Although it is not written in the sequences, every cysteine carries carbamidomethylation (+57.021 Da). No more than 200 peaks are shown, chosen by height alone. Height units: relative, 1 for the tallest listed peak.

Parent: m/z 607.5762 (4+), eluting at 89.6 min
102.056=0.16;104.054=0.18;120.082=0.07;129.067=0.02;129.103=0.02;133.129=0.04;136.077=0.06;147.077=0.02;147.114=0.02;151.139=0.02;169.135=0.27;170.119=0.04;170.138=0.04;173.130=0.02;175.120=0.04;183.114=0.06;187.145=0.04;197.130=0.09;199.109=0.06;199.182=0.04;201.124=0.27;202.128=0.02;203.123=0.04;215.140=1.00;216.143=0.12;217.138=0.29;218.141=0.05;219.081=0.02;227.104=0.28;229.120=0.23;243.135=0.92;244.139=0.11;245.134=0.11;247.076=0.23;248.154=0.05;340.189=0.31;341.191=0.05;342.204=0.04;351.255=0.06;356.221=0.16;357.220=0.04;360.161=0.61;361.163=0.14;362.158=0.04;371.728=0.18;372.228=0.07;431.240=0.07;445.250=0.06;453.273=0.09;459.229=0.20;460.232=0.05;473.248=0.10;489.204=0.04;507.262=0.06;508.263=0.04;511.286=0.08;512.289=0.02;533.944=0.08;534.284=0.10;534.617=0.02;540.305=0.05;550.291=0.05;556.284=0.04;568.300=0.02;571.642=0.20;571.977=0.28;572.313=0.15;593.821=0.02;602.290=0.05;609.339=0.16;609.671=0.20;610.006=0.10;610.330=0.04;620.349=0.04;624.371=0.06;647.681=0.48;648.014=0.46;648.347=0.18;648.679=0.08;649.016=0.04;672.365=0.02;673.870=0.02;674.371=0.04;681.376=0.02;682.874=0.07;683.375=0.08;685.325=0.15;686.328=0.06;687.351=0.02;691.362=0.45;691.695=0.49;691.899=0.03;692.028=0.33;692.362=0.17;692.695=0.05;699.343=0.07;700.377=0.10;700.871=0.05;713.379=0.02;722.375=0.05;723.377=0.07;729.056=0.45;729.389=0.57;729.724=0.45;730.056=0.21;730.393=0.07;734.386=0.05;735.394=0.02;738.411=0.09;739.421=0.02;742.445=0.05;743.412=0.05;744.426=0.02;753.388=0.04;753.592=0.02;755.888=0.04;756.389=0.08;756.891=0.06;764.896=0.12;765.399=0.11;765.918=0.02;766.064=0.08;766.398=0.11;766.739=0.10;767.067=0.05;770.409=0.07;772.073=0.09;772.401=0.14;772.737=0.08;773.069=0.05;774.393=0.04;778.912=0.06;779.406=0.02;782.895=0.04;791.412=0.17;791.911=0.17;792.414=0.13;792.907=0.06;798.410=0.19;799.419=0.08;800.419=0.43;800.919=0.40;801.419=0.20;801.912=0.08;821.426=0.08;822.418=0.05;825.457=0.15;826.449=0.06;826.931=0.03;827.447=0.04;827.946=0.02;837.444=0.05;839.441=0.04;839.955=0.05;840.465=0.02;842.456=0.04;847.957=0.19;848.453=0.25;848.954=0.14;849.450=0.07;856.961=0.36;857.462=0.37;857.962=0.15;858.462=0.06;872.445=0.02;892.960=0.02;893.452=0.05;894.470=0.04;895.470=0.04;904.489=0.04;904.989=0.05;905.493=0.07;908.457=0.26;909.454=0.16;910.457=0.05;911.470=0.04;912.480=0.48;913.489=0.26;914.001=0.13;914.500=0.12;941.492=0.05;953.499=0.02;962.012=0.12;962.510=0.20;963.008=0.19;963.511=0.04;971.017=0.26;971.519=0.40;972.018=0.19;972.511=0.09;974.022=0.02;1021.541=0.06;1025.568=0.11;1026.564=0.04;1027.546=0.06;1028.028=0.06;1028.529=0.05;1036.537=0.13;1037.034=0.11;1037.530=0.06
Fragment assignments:
ion	m/z
y1	175.120
y6	742.445
y6(2+)	371.728
y6(3+)	248.154
y10(2+)	593.821
y12(2+)	700.377
y13(2+)	764.896
y14(2+)	800.419
y14(3+)	533.944
y15(2+)	856.961
y15(3+)	571.642
y16(3+)	609.339
y17(2+)	971.017
y17(3+)	647.681
y18(2+)	1036.537
y18(3+)	691.362
y19(3+)	729.056
y20(3+)	772.073
b2	243.135
b3	356.221
b5	602.290
b18(2+)	1028.028
y13-H2O(2+)	755.888
y13-NH3(2+)	756.389
y14-H2O(2+)	791.412
y15-H2O(2+)	847.957
y15-NH3(2+)	848.453
y16-H2O(2+)	904.489
y17-H2O(2+)	962.012
y17-NH3(2+)	962.510
a2	215.140
int(LS-CO)	173.130
int(LS-H2O)	183.114
int(PT)	199.109
int(LS)	201.124
int(LM-CO)	217.138
int(MD-CO)	219.081
int(LM)	245.134
int(MD)	247.076
int(DII)	342.204
int(LMDI)	473.248
int(ELMD)	489.204
immonium E	102.056
immonium M	104.054
int(LS) isotope	202.128
a2 isotope	216.143
int(LM-CO) isotope	218.141
b2 isotope	244.139
y6(2+) isotope	372.228
y15(3+) isotope	571.977
y15(3+) 2nd isotope	572.313
y16(3+) isotope	609.671
y16(3+) 2nd isotope	610.006
y17(3+) isotope	648.014
y17(3+) 2nd isotope	648.347
y17(3+) 3rd isotope	648.679
y18(3+) isotope	691.695
y18(3+) 2nd isotope	692.028
y18(3+) 3rd isotope	692.362
y19(3+) isotope	729.389
y19(3+) 2nd isotope	729.724
y19(3+) 3rd isotope	730.056
y13-NH3(2+) isotope	756.891
y13(2+) isotope	765.399
y20(3+) isotope	772.401
y20(3+) 2nd isotope	772.737
y20(3+) 3rd isotope	773.069
y14-H2O(2+) isotope	791.911
y14-H2O(2+) 2nd isotope	792.414
y14(2+) isotope	800.919
y14(2+) 2nd isotope	801.419
y15-NH3(2+) isotope	848.954
y15-NH3(2+) 2nd isotope	849.450
y15(2+) isotope	857.462
y15(2+) 2nd isotope	857.962
y15(2+) 3rd isotope	858.462
y16-H2O(2+) isotope	904.989
y16-H2O(2+) 2nd isotope	905.493
y17-NH3(2+) isotope	963.008
y17-NH3(2+) 2nd isotope	963.511
y17(2+) isotope	971.519
y17(2+) 2nd isotope	972.018
b18(2+) isotope	1028.529
y18(2+) isotope	1037.034
y18(2+) 2nd isotope	1037.530
Top hit: LELMDIIAENVLSEDRRGPTR
Estimated confidence: 0.99
Modifications: none; Precursor mass error: +7.0 ppm; Explained intensity: 64%; Bonds covered: 13 of 20; Protein match: Vacuolar protein sorting-associated protein 33A (VPS33A, Q96AX1); Protein positions: 87-107; Protein's organism: Homo sapiens
Likely interfering peptide: IDMVPELLSSNLCSLK, 3+, precursor 606.99. Ions: y1 147.114, b2 229.120, b3 360.161, b4 459.229, y4 507.262, b5 556.284, y5 620.349, b6 685.325, b7 798.410, y7 821.426, y8 908.457, y9 1021.541

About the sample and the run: Sample: Homo sapiens. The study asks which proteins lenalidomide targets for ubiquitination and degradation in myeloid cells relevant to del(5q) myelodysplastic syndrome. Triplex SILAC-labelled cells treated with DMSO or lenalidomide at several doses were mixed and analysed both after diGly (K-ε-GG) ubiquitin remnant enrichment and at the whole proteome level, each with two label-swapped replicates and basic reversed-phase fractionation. Conditions of this sample: extract: whole proteome; method: triplex SILAC (light/medium/heavy), basic reversed-phase fractionation, Q Exactive; silac mix: light DMSO, medium lenalidomide 1 uM, heavy lenalidomide 10 uM; fraction: 21. Cleavage enzyme: trypsin. Peptides were fragmented with HCD.